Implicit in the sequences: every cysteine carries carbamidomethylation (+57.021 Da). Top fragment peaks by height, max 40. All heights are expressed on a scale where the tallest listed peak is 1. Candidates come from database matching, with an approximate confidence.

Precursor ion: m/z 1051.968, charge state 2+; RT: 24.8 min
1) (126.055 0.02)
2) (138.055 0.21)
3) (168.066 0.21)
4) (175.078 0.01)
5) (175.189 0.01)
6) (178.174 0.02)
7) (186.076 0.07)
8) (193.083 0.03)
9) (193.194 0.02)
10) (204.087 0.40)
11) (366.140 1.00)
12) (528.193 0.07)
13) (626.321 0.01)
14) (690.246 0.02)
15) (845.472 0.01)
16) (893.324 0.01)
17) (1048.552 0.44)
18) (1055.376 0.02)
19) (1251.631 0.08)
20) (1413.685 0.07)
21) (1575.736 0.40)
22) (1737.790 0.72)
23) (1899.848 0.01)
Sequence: no peptide assigned

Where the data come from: Experimental condition: organism: Mus musculus; material: brain; treatment: hexosaminidase. Peptides were generated by digestion with trypsin. Instrument: Orbitrap Fusion Lumos (fragmentation by HCD).